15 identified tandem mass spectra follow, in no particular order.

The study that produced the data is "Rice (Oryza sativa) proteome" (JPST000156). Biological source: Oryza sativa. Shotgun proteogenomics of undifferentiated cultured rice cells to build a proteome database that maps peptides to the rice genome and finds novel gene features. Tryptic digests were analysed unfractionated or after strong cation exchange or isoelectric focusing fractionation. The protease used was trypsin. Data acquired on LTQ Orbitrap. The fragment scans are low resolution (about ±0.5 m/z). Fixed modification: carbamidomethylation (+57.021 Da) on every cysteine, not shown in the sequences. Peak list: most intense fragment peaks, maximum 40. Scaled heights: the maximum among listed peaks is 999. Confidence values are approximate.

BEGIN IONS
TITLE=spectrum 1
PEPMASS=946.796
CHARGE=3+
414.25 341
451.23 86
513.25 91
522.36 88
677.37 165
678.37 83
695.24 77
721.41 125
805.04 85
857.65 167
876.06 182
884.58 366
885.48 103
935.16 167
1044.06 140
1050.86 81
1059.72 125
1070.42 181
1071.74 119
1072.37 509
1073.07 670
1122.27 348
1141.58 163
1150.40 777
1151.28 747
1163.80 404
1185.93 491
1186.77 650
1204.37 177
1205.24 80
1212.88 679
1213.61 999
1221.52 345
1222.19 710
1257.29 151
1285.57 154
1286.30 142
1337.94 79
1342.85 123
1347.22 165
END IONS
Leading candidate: GPNGAAAGVGAQHSQCYAAWYAHVPGLK, very strong
Peak assignments:
1150.40  y21²⁺
1212.88  y11 or b24²⁺
1072.37  y19²⁺
1185.93  y22²⁺
1163.80  b23²⁺
884.58  y8
1122.27  y20²⁺
1221.52  y23²⁺
414.25  y4
876.06  y15²⁺ or b19-H2O²⁺
1070.42  y9 or b13-H2O
1204.37  b24-H2O²⁺ or b24-NH3²⁺
857.65  y25³⁺
677.37  b9-H2O
1141.58  y10
1285.57  y25²⁺ or b15-H2O
1257.29  y24²⁺
1044.06  y18²⁺
1059.72  b21²⁺
721.41  y7
1342.85  y26²⁺
885.48  y8 13C
513.25  y5
522.36  b7-NH3
451.23  b6-NH3
805.04  b17-H2O²⁺
678.37  b9-H2O 13C
1050.86  b21-H2O²⁺ or b21-NH3²⁺
695.24  b9

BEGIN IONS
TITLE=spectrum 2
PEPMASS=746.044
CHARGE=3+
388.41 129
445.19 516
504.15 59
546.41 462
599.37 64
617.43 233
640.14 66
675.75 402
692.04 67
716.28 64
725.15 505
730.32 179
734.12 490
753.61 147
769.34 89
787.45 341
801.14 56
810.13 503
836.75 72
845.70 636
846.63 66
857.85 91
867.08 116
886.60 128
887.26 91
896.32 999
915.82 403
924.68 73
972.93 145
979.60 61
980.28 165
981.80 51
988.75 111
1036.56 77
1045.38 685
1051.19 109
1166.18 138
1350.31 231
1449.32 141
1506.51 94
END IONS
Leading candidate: SGETEDTFIADLAVGLATGQIK, very strong
Peak assignments:
896.32  b18²⁺
1045.38  b21²⁺
845.70  b17²⁺
445.19  y4
725.15  b14²⁺
546.41  y5
915.82  b19-H2O²⁺
675.75  b13²⁺
787.45  y8
617.43  y6
1350.31  b13
730.32  y7
980.28  b9
753.61  b15²⁺
972.93  y19-H2O²⁺
1449.32  b14
1166.18  b11
388.41  y3
886.60  y9
867.08  y17²⁺ or b8
988.75  b20²⁺
1051.19  b10
1506.51  b15
887.26  b18-H2O²⁺
857.85  y17-H2O²⁺
769.34  y8-H2O
1036.56  b21-H2O²⁺
924.68  b19²⁺
836.75  b17-H2O²⁺
692.04  a7
640.14  b12²⁺
716.28  b14-H2O²⁺
599.37  y6-H2O
504.15  b5
981.80  y19²⁺

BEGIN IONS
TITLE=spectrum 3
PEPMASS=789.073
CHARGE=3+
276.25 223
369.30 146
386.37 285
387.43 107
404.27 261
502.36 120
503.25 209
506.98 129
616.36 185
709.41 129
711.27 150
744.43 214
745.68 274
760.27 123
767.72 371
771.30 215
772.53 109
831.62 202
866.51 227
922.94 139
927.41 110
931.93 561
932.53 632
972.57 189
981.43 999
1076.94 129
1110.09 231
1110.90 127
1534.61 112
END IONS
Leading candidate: LVDTNGAGDAFVGGFLSQLVQEK, strong
Peak assignments:
981.43  b20²⁺
931.93  b19²⁺
767.72  b16²⁺
404.27  y3
1110.09  b22²⁺
866.51  b18-H2O²⁺
276.25  y2
744.43  y6
503.25  y4
831.62  y7
972.57  b20-H2O²⁺
616.36  y5
711.27  b15²⁺ or b8-NH3
922.94  b19-H2O²⁺
1076.94  y21²⁺

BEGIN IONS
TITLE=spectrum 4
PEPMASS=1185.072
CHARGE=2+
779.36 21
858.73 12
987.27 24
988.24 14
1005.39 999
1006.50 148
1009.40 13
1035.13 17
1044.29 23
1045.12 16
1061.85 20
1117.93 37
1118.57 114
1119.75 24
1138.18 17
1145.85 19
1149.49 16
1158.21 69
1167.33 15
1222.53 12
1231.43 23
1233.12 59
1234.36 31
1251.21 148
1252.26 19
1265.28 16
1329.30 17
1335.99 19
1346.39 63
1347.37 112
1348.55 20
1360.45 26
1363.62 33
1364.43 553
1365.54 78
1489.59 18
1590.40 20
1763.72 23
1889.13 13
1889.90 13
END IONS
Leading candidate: VFIMDNCEELIPEWLSFVK, very strong
Peak assignments:
1005.39  y8
1364.43  b11
1251.21  b10
1006.50  y8 13C
1118.57  y9
1347.37  b11-NH3
1365.54  b11 13C
1346.39  b11-H2O
1360.45  y11
987.27  y8-H2O
1119.75  y9 13C
1763.72  y14
1231.43  y10
779.36  y6
1348.55  b11-NH3 13C
1590.40  b13
1252.26  b10 13C

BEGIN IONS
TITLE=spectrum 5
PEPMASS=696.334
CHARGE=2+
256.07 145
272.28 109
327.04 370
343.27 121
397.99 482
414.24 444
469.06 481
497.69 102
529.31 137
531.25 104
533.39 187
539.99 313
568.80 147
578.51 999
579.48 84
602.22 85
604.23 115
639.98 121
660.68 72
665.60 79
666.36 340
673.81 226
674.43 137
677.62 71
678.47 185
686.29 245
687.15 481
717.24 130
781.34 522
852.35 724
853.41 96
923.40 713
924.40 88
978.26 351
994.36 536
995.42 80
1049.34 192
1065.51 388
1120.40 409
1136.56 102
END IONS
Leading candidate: (ac)-AAAAAAAADHDAAPR, very strong
Peak assignments:
852.35  y8
923.40  y9
994.36  y10
781.34  y7
397.99  b5
469.06  b6
687.15  parent-H2O²⁺
414.24  y4
1120.40  b13
1065.51  y11
327.04  b4
978.26  b11
666.36  y6
539.99  b7
1049.34  b12
533.39  y11²⁺
568.80  y12²⁺
256.07  b3
529.31  y5
639.98  y14²⁺
343.27  y3
604.23  y13²⁺
272.28  y2
1136.56  y12
497.69  y10²⁺
853.41  y8 13C
924.40  y9 13C
995.42  y10 13C

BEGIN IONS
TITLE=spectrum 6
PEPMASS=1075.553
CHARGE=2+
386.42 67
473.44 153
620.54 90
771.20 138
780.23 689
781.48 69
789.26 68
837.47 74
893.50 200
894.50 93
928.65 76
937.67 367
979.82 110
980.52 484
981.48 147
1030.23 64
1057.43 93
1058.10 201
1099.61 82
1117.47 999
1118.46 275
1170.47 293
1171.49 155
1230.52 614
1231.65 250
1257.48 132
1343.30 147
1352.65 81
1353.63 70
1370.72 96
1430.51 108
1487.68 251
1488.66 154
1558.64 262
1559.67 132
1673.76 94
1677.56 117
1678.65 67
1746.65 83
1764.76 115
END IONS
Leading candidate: LYSLDAGSIIHSLCFSPNR, very strong
Peak assignments:
1117.47  y9
780.23  y6
1230.52  y10
980.52  y8
937.67  y17²⁺
1170.47  b11
1118.46  y9 13C
1558.64  y14
1487.68  y13
1231.65  y10 13C
893.50  y7
1171.49  b11 13C
1488.66  y13 13C
473.44  y4
1343.30  y11
981.48  y8 13C
1257.48  b12
1559.67  y14 13C
1677.56  b15
1764.76  b16
1430.51  y12
1370.72  b13
1673.76  y15
894.50  y7 13C
1746.65  b16-H2O
1352.65  b13-H2O
928.65  y17-H2O²⁺
837.47  y15²⁺
1353.63  b13-H2O 13C
789.26  b8-H2O
386.42  y3
1678.65  b15 13C

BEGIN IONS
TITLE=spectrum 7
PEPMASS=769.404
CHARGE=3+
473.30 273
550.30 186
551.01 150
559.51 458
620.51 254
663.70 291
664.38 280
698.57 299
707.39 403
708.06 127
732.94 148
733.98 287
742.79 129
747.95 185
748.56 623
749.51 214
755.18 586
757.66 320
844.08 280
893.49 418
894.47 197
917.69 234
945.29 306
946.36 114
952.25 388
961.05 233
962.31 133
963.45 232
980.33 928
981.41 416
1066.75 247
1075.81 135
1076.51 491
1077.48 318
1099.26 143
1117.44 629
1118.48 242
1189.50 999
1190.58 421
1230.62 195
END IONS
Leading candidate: RLYSLDAGSIIHSLCFSPNR, very strong
Peak assignments:
1189.50  b11
980.33  y8
1117.44  y9
748.56  b6
1076.51  b10
559.51  y9²⁺
1190.58  b11 13C
893.49  y7
981.41  y8 13C
707.39  b13²⁺
1077.48  b10 13C
698.57  b13-H2O²⁺
844.08  b15²⁺
473.30  y4
620.51  y5
1066.75  b19²⁺ or y19-H2O²⁺
1118.48  y9 13C
917.69  b16²⁺
961.05  b17²⁺
963.45  b9
749.51  b6 13C
894.47  y7 13C
1230.62  y10
1075.81  y19²⁺

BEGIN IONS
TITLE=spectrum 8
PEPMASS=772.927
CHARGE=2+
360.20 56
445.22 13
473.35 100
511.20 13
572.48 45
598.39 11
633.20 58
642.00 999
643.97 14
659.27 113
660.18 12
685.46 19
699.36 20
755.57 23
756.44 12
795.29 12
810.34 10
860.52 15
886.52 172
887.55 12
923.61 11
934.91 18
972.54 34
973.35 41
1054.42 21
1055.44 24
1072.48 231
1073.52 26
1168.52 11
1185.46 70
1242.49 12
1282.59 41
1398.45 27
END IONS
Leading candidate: FDPLWNSLVIGGVK, very strong
Peak assignments:
642.00  y12²⁺
1072.48  b9 or y10
886.52  y9
659.27  b5
473.35  y5 or b4
1185.46  b10
572.48  y6
973.35  b8
699.36  y13²⁺
887.55  y9 13C
660.18  b5 13C

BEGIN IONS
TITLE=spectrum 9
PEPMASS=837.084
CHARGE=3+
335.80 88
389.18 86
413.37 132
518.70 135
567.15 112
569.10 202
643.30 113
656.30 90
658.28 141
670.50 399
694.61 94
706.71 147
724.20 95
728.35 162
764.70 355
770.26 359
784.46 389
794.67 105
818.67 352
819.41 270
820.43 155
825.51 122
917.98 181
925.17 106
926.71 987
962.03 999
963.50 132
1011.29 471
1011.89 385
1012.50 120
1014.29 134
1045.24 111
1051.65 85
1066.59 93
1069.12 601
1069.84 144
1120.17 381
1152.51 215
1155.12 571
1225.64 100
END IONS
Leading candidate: AEATDVANAVLDGTDGILLGAETHR, strong
Peak assignments:
962.03  y19²⁺
926.71  y18²⁺
1069.12  y21²⁺
1155.12  y23²⁺
670.50  y6 or y13²⁺
784.46  y15²⁺
1011.89  y20²⁺
728.35  y14²⁺
658.28  b7
413.37  y3
1066.59  y10
335.80  y6²⁺

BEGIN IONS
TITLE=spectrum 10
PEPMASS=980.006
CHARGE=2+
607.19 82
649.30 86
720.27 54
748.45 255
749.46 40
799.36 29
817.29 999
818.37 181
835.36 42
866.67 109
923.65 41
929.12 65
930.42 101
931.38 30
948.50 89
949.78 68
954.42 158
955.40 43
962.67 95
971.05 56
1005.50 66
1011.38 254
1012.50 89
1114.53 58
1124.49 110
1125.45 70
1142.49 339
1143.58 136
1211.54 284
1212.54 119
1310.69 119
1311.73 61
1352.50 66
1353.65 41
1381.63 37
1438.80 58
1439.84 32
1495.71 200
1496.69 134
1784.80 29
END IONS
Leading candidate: INVHGGAVSLGHPLGCSGAR, very strong
Peak assignments:
817.29  y8
1142.49  b12
1211.54  y12
748.45  b8 or y16²⁺
1011.38  y10
1495.71  y16
954.42  y9
1143.58  b12 13C
1496.69  y16 13C
1310.69  y13
1212.54  y12 13C
1124.49  y11
866.67  y18²⁺
930.42  b10-H2O
948.50  b10
1012.50  y10 13C
649.30  b7
607.19  y6
1005.50  b11
1311.73  y13 13C
1438.80  y15
1114.53  a12
971.05  parent-H2O²⁺
955.40  y9 13C
835.36  b9
923.65  y19²⁺
1381.63  y14
1439.84  y15 13C
1784.80  b19
799.36  y8-H2O

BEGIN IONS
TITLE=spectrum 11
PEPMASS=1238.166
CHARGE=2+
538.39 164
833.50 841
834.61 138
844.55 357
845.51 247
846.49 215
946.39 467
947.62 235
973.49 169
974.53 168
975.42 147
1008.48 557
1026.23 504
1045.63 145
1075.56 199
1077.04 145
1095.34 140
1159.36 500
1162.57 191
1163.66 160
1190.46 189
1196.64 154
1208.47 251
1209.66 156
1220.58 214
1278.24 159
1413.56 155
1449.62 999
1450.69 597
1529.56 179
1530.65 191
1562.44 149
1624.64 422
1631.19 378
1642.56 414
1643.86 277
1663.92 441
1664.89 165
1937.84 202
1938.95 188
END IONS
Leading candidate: ASPLSEQVTISLSSELPVVVEYK, strong
Peak assignments:
1449.62  y13
833.50  y7
1450.69  y13 13C
1008.48  b10-H2O
1026.23  b10
1159.36  y21²⁺
946.39  y8
1663.92  y15
1624.64  b16-H2O
1642.56  b16
1208.47  b12-H2O
1937.84  b19
1075.56  y9
1530.65  b15 13C
1162.57  y10
1938.95  b19 13C
1529.56  b15
1664.89  y15 13C
538.39  y4
1163.66  y10 13C
1209.66  b12-H2O 13C
1562.44  y14
1095.34  b11-H2O
834.61  y7 13C

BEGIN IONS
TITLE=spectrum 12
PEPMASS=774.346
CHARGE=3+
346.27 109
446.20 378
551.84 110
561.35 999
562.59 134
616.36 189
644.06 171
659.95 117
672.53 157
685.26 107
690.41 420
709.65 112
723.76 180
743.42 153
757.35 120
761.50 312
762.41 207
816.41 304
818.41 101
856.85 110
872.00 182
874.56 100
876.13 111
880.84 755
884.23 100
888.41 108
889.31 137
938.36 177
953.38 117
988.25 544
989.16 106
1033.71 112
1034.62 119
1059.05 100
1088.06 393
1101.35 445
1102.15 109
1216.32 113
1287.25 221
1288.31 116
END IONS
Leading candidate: LCDQVSDAVLDACLAEDPDSK, very strong
Peak assignments:
561.35  y5
880.84  b16²⁺
988.25  b9
1101.35  b10
690.41  y6
1088.06  b20²⁺
446.20  y4
761.50  y7
816.41  b15²⁺
616.36  b5
872.00  b16-H2O²⁺
938.36  b17²⁺
743.42  y7-H2O or y14-H2O²⁺
889.31  b8
1034.62  y9
1102.15  b10 13C
685.26  b6-H2O
989.16  b9 13C
818.41  b7
874.56  y8

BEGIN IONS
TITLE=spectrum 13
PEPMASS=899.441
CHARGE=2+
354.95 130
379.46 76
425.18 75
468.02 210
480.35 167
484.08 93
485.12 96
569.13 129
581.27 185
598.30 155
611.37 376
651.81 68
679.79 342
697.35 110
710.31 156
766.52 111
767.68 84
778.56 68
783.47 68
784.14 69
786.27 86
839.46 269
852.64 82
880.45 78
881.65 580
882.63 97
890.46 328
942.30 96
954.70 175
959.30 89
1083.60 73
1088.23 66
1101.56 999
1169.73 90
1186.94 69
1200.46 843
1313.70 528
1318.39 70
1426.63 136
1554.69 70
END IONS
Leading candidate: QDGALLVFDEVMTGFR, very strong
Peak assignments:
1101.56  y9
1200.46  y10
1313.70  y11
611.37  y5
890.46  parent-H2O²⁺
839.46  y7
468.02  b5-NH3
581.27  b6-NH3
954.70  y8
480.35  y4
710.31  y6
598.30  b6
1426.63  y12
354.95  b4-NH3
697.35  b7
485.12  b5
942.30  b9-NH3
1169.73  b11-H2O
959.30  b9
379.46  y3
1083.60  y9-H2O
1318.39  b12
1554.69  y14

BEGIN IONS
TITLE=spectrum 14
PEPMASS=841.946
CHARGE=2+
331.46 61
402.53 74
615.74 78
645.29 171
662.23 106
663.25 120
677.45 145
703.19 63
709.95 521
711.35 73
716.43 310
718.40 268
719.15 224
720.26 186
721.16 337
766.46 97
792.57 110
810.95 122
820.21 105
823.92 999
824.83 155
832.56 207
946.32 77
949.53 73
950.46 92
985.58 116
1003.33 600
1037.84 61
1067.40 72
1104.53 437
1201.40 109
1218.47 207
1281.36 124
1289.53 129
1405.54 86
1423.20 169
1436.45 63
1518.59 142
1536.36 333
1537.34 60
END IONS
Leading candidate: VFFANTGTEANEAAIK, very strong
Peak assignments:
1003.33  y10
709.95  y14-H2O²⁺
1104.53  y11
1536.36  b15
716.43  y7
1218.47  y12
832.56  parent-H2O²⁺
645.29  y6
1518.59  b15-H2O
1289.53  y13
1281.36  b12
663.25  b6-NH3
792.57  y15²⁺
1201.40  y12-NH3
662.23  b6-H2O
820.21  b8-H2O
950.46  b9-NH3
1405.54  b14-H2O
946.32  y9
949.53  b9-H2O
1436.45  y14
1537.34  b15 13C

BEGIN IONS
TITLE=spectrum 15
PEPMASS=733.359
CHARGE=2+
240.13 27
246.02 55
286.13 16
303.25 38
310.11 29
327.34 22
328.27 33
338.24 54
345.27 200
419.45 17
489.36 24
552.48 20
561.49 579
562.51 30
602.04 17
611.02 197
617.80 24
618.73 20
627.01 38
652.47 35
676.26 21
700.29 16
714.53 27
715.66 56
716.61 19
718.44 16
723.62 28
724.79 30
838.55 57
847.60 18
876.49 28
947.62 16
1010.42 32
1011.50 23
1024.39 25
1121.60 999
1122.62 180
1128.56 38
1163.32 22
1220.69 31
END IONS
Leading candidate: NMVPGESVYGEKR, very strong
Peak assignments:
1121.60  y10
561.49  y10²⁺
345.27  b3
611.02  y11²⁺
1122.62  y10 13C
838.55  y7
246.02  b2
303.25  y2
652.47  y5
328.27  b3-NH3
1220.69  y11
1024.39  y9
489.36  y4
327.34  b3-H2O